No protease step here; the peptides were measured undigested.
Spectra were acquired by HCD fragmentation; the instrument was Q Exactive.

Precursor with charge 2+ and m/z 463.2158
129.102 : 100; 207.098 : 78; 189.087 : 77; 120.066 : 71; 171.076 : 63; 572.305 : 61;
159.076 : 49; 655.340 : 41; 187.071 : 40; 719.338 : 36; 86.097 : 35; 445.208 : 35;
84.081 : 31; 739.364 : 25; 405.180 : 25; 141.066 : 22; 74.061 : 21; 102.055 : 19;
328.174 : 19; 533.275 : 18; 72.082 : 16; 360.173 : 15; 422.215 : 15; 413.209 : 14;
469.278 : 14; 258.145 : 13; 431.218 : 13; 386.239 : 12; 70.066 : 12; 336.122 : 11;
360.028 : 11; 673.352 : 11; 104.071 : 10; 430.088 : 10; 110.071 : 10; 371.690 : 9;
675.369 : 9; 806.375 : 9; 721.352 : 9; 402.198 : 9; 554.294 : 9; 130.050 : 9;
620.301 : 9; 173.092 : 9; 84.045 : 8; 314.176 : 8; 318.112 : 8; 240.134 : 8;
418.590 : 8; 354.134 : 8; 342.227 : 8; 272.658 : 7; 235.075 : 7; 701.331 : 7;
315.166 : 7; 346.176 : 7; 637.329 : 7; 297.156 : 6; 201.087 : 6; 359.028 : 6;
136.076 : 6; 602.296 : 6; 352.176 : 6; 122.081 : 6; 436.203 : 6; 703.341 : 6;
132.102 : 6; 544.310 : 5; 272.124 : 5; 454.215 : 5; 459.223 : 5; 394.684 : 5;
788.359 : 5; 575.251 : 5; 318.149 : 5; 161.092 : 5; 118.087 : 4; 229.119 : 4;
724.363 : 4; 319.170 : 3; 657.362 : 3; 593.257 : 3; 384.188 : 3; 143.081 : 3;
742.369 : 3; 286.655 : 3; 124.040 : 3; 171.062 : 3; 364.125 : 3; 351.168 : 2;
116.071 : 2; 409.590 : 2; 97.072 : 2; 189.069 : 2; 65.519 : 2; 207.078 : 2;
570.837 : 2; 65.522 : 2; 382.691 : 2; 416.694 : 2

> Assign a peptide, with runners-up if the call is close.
{"GEKSGLM[+15.9949]ST": "90%"}

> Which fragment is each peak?
74.061 T immonium, 84.045 E-18 immonium, 84.081 K-17 immonium, 86.097 L/I immonium, 102.055 y1-18, 120.066 y1, 159.076 a2, 187.071 b2, 189.087 y2-18, 207.078 internal M[+15.9949]S-28, 207.098 y2, 235.075 internal M[+15.9949]S, 240.134 internal EK-18, 258.145 internal EK, 286.655 b6(2+), 297.156 b3-18, 315.166 b3, 318.149 internal GLM[+15.9949], 336.122 y3-18, 351.168 b7-18(2+), 354.134 y3, 360.173 b7(2+), 384.188 b4-18, 386.239 internal KSGL, 394.684 b8-18(2+), 402.198 b4, 405.180 internal SGLM[+15.9949], 431.218 prec-64(2+), 454.215 prec-18(2+), 459.223 b5, 544.310 a6, 554.294 b6-18, 572.305 b6, 593.257 y6-18, 655.340 b7-64, 675.369 y7-64, 701.331 b7-18, 719.338 b7, 721.352 y7-18, 739.364 y7, 742.369 b8-64, 788.359 b8-18, 806.375 b8

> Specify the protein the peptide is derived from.
U4/U6 small nuclear ribonucleoprotein Prp31 (PRPF31, Q8WWY3), residues 491 to 499.